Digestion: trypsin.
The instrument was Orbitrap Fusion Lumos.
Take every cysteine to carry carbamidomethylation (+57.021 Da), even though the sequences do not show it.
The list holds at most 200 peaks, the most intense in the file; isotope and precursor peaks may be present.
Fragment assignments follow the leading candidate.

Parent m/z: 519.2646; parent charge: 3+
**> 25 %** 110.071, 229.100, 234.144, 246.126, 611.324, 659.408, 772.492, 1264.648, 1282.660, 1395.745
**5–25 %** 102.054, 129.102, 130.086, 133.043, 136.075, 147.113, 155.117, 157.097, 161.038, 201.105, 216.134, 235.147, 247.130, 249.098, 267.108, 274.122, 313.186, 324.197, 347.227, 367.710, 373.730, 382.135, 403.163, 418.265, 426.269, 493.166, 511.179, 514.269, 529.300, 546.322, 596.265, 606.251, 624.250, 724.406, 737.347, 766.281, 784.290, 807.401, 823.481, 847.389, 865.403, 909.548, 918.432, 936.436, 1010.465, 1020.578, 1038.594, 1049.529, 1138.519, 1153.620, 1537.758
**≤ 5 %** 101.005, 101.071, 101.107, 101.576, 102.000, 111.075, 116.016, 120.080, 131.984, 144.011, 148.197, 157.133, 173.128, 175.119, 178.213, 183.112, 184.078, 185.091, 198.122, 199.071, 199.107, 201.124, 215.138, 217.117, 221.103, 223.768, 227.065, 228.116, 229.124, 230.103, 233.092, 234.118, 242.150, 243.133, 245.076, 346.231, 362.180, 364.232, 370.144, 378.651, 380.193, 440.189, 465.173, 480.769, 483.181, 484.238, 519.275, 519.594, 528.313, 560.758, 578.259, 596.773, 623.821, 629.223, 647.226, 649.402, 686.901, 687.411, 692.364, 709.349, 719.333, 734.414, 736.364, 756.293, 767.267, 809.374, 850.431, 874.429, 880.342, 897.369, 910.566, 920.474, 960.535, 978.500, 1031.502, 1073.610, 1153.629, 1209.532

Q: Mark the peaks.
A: y1 +K at 147.11; y2 +S at 234.14; y3 +I at 347.23; y4 +A at 418.27; y5 +Q at 546.32; y6 +L at 659.41; y7 +L at 772.49; y8 +H at 909.55; y9 +E at 1038.59; y10 +D at 1153.62; y11 +E at 1282.66; y12 +L at 1395.75; b2 +CL at 274.12; b3 +E at 403.16; b5 +DE at 647.23; b6 +H at 784.29; b7 +L at 897.37; b8 +L at 1010.47; b9 +Q at 1138.52; y1-H2O at 129.10; y1-NH3 at 130.09; y2-H2O at 216.13; y2-NH3 at 217.12; y4-NH3(2+) at 201.12; y5-H2O at 528.31; y5-NH3 at 529.30; y9-H2O at 1020.58; y11-H2O at 1264.65; b5-H2O at 629.22; b6-H2O at 766.28; b7-H2O(2+) at 440.19; b9-H2O(2+) at 560.76; a1 at 133.04; a2 at 246.13; a6 at 756.29; internal-LE-CO at 215.14; internal-ED-H2O at 227.07; internal-LQ at 242.15; internal-LE at 243.13; internal-ED at 245.08; internal-EH-H2O at 249.10; internal-EH at 267.11; internal-LQA at 313.19; internal-EHL-H2O at 362.18; internal-HLL at 364.23; internal-EHL at 380.19; internal-DEH at 382.14; internal-LLQA at 426.27; internal-EDEH at 511.18; immonium Q at 101.07; immonium K at 101.11; immonium E at 102.05; immonium H at 110.07; immonium H M+1 at 111.08; y2 M+1 at 235.15; a2 M+1 at 247.13

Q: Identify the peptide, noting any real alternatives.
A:
#1 CLEDEHLLQAISK (confidence 0.99)
Likely also present: SPSVLLHVLPPQNR (3+, m/z 519.64): y1 at 175.12; b2 at 185.09; y4 at 514.27; y5 at 611.32; y6 at 724.41; b7 at 734.41; y7 at 823.48; y8 at 960.54